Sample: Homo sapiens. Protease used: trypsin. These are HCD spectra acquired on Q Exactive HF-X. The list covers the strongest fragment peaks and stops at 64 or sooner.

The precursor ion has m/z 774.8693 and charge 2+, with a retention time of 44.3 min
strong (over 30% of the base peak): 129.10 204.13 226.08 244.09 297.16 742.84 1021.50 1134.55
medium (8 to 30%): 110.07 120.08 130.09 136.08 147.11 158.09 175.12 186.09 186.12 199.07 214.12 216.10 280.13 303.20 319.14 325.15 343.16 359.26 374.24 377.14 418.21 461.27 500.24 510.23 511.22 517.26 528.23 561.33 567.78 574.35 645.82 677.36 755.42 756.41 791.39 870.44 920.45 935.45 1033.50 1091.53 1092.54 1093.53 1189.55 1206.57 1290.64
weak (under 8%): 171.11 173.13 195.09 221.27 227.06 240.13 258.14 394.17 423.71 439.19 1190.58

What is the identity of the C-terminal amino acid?
Residue: lysine (K).

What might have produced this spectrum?
ENVNATENCISAVGK, high, 99%

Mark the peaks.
{"129.10": "y1-H2O", "130.09": "y1-NH3", "147.11": "y1", "158.09": "internal NA-CO", "171.11": "internal AV", "186.09": "internal NA", "186.12": "y2-H2O", "204.13": "y2", "214.12": "internal NV", "216.10": "a2", "226.08": "b2-H2O", "227.06": "b2-NH3", "240.13": "internal SAV-H2O", "244.09": "b2", "258.14": "internal SAV", "303.20": "y3", "325.15": "b3-H2O", "343.16": "b3", "374.24": "y4", "439.19": "b4-H2O", "461.27": "y5", "500.24": "a5", "510.23": "b5-H2O", "511.22": "b5-NH3", "528.23": "b5", "574.35": "y6", "677.36": "y7", "791.39": "y8", "920.45": "y9", "1021.50": "y10", "1092.54": "y11", "1189.55": "y12-NH3", "1206.57": "y12"}

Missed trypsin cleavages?
No, none.

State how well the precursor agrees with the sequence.
Since the calculated m/z is 774.8698, the error works out to -0.6 ppm.

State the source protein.
Importin-5 (IPO5, O00410), residues 964 to 978.

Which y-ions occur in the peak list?
y1, y2, y3, y4, y5, y6, y7, y8, y9, y10, y11 and y12.